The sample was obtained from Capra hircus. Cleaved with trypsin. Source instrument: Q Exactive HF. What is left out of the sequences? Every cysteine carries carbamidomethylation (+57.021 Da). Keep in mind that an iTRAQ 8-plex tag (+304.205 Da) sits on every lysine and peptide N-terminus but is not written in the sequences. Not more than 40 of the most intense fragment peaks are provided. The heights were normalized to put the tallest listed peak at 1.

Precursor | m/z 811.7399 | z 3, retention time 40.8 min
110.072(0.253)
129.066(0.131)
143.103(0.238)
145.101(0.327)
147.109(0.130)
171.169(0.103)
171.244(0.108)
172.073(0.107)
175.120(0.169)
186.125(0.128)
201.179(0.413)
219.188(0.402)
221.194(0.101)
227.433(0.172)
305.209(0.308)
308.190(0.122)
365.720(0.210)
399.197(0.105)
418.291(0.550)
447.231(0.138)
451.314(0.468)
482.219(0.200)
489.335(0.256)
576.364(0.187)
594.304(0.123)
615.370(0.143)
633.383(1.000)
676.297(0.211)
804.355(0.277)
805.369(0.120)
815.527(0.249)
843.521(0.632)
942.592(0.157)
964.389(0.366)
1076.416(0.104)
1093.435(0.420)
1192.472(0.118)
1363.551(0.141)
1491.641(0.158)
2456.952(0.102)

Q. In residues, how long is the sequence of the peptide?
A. 21 amino acid residues.

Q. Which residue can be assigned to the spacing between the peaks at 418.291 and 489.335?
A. Difference 71.044, in line with alanine (A) (residue mass 71.037).

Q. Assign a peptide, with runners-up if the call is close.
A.
* LASGPLVGAGNVECGAGHFCR (very strong)

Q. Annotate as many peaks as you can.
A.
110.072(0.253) immonium H
129.066(0.131) internal GA
143.103(0.238) ?
145.101(0.327) ?
147.109(0.130) ?
171.169(0.103) ?
171.244(0.108) ?
172.073(0.107) internal GN
175.120(0.169) y1
186.125(0.128) ?
201.179(0.413) ?
219.188(0.402) ?
221.194(0.101) ?
227.433(0.172) ?
305.209(0.308) ?
308.190(0.122) ?
365.720(0.210) ?
399.197(0.105) ?
418.291(0.550) b1
447.231(0.138) ?
451.314(0.468) ?
482.219(0.200) y3
489.335(0.256) b2
576.364(0.187) b3
594.304(0.123) ?
615.370(0.143) b4-18
633.383(1.000) b4
676.297(0.211) y5
804.355(0.277) y7
805.369(0.120) ?
815.527(0.249) a6
843.521(0.632) b6
942.592(0.157) b7
964.389(0.366) y8
1076.416(0.104) y9-17
1093.435(0.420) y9
1192.472(0.118) ?
1363.551(0.141) y12
1491.641(0.158) y14
2456.952(0.102) ?

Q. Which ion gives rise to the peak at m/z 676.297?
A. The ion at m/z 676.297 is y5, corresponding to the last 5 residues (GHFCR), charge 1+.

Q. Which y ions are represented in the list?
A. y1, y3, y5, y7, y8, y9, y12 and y14.